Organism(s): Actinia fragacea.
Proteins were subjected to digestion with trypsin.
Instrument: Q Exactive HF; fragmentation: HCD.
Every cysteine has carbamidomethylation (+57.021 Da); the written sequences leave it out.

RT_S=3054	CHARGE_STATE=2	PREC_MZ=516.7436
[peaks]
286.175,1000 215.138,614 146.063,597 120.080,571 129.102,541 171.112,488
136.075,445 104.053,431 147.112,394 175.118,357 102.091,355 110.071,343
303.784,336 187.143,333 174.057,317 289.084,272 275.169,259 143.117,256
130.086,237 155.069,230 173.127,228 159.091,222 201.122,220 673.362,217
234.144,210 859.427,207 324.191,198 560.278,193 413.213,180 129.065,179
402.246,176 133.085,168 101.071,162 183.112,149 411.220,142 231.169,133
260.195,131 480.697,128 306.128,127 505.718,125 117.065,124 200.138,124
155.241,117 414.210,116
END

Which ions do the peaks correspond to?
104.05 = immonium M | 110.07 = immonium H | 120.08 = immonium F | 129.10 = y1-H2O | 130.09 = y1-NH3 | 146.06 = a1 | 147.11 = y1 | 174.06 = b1 | 289.08 = b2 | 413.21 = y3 | 560.28 = y4 | 673.36 = y5 | 859.43 = y7

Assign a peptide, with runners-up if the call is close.
#1 (+42.01)-MDAIFHEK	99%

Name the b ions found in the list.
b1 and b2.

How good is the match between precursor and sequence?
With a calculated m/z of 516.7446, the error comes to -1.9 ppm.